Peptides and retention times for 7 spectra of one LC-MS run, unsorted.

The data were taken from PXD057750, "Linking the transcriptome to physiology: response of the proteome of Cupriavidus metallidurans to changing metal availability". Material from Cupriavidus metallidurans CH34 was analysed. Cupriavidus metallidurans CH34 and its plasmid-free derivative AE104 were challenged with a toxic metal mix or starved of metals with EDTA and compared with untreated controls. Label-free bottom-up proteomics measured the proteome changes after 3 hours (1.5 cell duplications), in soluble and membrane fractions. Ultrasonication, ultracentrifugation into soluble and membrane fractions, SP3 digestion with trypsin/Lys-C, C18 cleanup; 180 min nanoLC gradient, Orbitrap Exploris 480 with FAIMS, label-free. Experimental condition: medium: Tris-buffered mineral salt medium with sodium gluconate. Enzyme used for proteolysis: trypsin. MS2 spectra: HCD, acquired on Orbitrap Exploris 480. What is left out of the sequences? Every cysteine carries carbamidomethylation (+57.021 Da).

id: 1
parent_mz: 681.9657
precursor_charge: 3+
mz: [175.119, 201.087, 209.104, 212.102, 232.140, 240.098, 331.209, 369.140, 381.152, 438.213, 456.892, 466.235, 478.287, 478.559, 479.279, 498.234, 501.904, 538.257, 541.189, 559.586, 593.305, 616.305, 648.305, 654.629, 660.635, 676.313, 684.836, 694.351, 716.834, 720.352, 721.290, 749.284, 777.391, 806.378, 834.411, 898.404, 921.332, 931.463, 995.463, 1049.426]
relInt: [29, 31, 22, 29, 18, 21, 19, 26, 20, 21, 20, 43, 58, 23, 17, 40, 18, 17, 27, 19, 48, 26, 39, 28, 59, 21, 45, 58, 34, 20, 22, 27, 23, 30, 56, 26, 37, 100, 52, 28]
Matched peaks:
mz,ion
931.463,y9-CH4SO
660.635,prec-CH4SO+++
694.351,y6
834.411,y8-CH4SO
995.463,y9
593.305,y5
684.836,y13-CH4SO++
466.235,y9-CH4SO++
498.234,y9++
648.305,y12++
921.332,b10
716.834,y13++
201.087,int. AE
175.119,y1
212.102,a3
1049.426,b11
749.284,b8
541.189,b6
616.305,y12-CH4SO++
369.140,b4
898.404,y8
777.391,y7-CH4SO
721.290,a8
209.104,int. AH
240.098,b3
381.152,int. GDAH
331.209,y3
232.140,y2
Matches:
1) (pyro)-QGAEGDAHGDKPGM(ox)TDFVGR (99%)
Recorded at 35.6 min

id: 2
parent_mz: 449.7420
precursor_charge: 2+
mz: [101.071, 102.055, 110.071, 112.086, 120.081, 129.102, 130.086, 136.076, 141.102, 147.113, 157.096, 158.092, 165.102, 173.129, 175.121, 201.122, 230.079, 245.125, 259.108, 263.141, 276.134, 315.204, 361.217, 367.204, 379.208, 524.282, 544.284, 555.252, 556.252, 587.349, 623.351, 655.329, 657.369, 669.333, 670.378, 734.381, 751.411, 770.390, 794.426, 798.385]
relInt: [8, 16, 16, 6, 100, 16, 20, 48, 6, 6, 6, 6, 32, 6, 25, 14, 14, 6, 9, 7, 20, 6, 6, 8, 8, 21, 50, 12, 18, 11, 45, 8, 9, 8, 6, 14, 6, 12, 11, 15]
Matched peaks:
mz,ion
120.081,Imm-F
136.076,Imm-Y
623.351,y5
175.121,y1
524.282,y4
276.134,b2
734.381,y6-NH3
259.108,b2-NH3
101.071,Imm-Q
367.204,y6-H2O++
263.141,int. VY
361.217,y3
245.125,y2-NH3
158.092,y1-NH3
112.086,Imm-R-NH3
751.411,y6
Matches:
1) FQVYVSR (99%)
Recorded at 47.9 min

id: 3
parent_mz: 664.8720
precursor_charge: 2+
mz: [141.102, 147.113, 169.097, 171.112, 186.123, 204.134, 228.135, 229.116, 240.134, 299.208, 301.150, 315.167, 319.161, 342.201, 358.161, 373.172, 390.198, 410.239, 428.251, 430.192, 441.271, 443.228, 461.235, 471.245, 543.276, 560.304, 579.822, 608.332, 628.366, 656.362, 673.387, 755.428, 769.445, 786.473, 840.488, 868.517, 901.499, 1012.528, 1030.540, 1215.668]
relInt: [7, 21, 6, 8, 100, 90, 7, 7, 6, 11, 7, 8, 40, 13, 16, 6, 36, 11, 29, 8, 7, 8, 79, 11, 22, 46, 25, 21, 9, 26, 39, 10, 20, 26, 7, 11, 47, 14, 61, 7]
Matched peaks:
mz,ion
186.123,y2-H2O
204.134,y2
461.235,y5
1030.540,y10
901.499,y9
560.304,y6
319.161,y3
673.387,y7
390.198,y4
428.251,b4
656.362,b6
786.473,y8
579.822,y11++
543.276,b5
608.332,y12++
147.113,y1
769.445,b7
358.161,int. EDL
1012.528,y10-H2O
342.201,int. DLL
471.245,int. EDLL
299.208,b3
410.239,b4-H2O
868.517,b8
628.366,a6
315.167,int. GKE
443.228,y5-H2O
430.192,int. GKED
171.112,b2
1215.668,y12
301.150,y3-H2O
229.116,int. DL
441.271,int. DLLV
373.172,y4-NH3
Matches:
1) LGKEDLLVAADGK (99%)
Recorded at 55.0 min

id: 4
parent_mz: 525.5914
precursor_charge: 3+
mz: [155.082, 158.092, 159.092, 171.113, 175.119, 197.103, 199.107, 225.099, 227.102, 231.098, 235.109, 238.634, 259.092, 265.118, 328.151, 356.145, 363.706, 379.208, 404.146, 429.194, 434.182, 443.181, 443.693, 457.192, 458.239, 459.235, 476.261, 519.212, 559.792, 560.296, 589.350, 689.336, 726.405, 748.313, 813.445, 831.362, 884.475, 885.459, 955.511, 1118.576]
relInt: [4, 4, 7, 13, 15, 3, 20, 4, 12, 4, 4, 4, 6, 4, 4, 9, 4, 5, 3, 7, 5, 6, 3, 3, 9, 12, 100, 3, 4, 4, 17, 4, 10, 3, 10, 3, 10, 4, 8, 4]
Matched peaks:
mz,ion
476.261,y4
199.107,b2
589.350,y5
175.119,y1
171.113,a2
227.102,int. PE
459.235,y4-NH3
884.475,y8
813.445,y7
726.405,y6
356.145,int. PEE
955.511,y9
259.092,int. EE
379.208,y3
155.082,int. PG
363.706,y6++
238.634,y4++
1118.576,y10
231.098,int. EE-CO
158.092,y1-NH3
560.296,y10++ isotope
328.151,b3
225.099,int. SH
559.792,y10++
235.109,int. YA
519.212,int. PEEY
197.103,int. SH-CO
457.192,b4
831.362,b8-H2O
Matches:
1) TPEEYAASHLPGFR (99%)
Recorded at 72.5 min

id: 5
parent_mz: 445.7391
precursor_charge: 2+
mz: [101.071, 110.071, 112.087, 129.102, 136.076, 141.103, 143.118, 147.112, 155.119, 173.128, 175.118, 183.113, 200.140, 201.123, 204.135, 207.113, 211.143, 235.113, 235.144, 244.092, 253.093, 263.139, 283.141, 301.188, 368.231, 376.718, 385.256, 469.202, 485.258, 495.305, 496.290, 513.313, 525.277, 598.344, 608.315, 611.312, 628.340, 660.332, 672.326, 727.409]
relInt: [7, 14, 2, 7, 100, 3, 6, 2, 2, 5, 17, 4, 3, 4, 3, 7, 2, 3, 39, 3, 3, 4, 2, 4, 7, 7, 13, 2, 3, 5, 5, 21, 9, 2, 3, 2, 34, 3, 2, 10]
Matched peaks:
mz,ion
136.076,Imm-Y
235.144,a2
628.340,y5
513.313,y4
175.118,y1
385.256,y3
727.409,y6
368.231,y3-NH3
101.071,Imm-Q
496.290,y4-NH3
495.305,y4-H2O
263.139,b2
244.092,int. DQ
112.087,Imm-R-NH3
611.312,y5-NH3
211.143,int. PL
Matches:
1) YVDQPLR (99%)
Recorded at 29.2 min

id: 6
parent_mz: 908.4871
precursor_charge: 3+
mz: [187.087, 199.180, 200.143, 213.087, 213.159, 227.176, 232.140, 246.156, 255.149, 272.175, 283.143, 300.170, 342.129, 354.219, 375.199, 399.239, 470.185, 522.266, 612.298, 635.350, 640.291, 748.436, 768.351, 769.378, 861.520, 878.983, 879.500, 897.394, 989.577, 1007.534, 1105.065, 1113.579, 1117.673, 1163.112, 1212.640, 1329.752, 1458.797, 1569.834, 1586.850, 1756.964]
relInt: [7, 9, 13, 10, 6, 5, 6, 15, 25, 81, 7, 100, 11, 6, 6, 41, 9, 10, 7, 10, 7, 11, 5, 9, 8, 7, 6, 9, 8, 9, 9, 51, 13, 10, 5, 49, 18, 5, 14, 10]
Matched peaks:
mz,ion
300.170,b2
272.175,a2
1113.579,y19++
1329.752,y11
399.239,b3
1458.797,y12
246.156,y2
1586.850,y13
1117.673,y9
342.129,int. PDE
748.436,y6
522.266,y4
1163.112,y20++
213.087,int. PD
635.350,y5
1756.964,y15
470.185,int. PDEQ
1105.065,y19-NH3++
199.180,int. IL-CO
1007.534,y17++
989.577,y8
861.520,y7
640.291,int. PDEQGL
878.983,y15++
213.159,int. LV
375.199,y3
1569.834,y13-NH3
1212.640,y21++
227.176,int. IL
Matches:
1) WLVVPDEQGLQEPDKQILLFEAR (99%)
Recorded at 137.7 min

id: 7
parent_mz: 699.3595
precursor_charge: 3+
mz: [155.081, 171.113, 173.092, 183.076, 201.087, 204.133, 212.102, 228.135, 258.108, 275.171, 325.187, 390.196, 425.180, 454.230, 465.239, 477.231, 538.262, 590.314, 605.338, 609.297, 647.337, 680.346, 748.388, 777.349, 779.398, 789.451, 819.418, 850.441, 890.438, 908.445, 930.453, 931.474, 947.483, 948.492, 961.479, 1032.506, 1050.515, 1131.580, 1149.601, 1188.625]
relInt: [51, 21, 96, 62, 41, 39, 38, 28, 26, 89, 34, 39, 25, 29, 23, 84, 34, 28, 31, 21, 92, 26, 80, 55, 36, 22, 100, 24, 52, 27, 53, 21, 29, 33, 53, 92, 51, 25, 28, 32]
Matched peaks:
mz,ion
819.418,y9
173.092,a2
647.337,y7
1032.506,b11-H2O
275.171,y3
477.231,y5
748.388,y8
183.076,b2-H2O
777.349,b8-H2O
930.453,y10-NH3
961.479,b10-H2O
890.438,b9-H2O
1050.515,b11
201.087,b2
204.133,y2
390.196,y4
948.492,y20++
1188.625,y13
947.483,y10
454.230,b5-H2O
590.314,y6
228.135,int. VQ
1149.601,b12
908.445,b9
258.108,b3
425.180,int. TDAH
1131.580,b12-H2O
465.239,y10-H2O++
171.113,int. GL
Matches:
1) EAGLTDAHIAAVQATGISDAGK (99%)
Recorded at 72.2 min